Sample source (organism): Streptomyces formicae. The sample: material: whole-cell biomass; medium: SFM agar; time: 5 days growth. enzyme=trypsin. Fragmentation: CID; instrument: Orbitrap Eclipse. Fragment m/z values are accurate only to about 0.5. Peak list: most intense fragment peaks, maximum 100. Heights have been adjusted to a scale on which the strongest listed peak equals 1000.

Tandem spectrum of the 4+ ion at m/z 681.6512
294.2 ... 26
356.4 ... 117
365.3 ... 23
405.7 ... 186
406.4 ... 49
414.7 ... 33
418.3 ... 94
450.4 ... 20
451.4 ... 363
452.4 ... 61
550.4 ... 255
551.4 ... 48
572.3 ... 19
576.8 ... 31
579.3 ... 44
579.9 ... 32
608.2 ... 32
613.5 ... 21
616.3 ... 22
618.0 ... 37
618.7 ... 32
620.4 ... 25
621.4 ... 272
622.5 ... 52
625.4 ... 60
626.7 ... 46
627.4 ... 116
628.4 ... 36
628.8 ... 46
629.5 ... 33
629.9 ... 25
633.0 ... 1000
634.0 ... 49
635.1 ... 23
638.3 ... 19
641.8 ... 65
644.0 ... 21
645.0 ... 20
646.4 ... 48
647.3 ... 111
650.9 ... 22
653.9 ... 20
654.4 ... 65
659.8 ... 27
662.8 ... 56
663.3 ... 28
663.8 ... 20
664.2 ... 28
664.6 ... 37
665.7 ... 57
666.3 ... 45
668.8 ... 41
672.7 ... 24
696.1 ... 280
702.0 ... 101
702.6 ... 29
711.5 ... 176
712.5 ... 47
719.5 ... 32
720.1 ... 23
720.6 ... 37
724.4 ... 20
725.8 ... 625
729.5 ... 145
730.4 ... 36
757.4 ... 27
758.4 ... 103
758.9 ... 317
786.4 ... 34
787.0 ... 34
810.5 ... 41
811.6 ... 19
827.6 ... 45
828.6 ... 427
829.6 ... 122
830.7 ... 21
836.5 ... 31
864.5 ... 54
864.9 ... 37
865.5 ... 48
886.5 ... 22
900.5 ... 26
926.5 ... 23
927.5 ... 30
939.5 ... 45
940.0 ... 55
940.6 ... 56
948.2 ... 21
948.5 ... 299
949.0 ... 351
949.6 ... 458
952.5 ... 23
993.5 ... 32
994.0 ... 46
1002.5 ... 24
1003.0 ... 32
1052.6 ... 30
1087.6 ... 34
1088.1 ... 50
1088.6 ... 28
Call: (+304.21)-LPITVPAGVDVTIDGQTVAVK(+304.21) + a sodium ion in place of a proton (+21.982 Da) (site open)
Probability: 0.90
Organism: Streptomyces formicae
Precursor neutral mass: 2722.576 Da
Ion assignments:
* 949.6 = y6+
* 828.6 = b5+
* 451.4 = y1+
* 949.0 = y16++
* 621.4 = y3+
* 550.4 = y2+
* 711.5 = b4-H2O+
* 729.5 = b4+
* 829.6 = b5+ isotope
* 418.3 = b1+
* 452.4 = y1+ isotope
* 622.5 = y3+ isotope
* 551.4 = y2+ isotope
* 712.5 = b4-H2O+ isotope
* 810.5 = b5-H2O+
* 730.4 = b4+ isotope
* 811.6 = b5-H2O+ isotope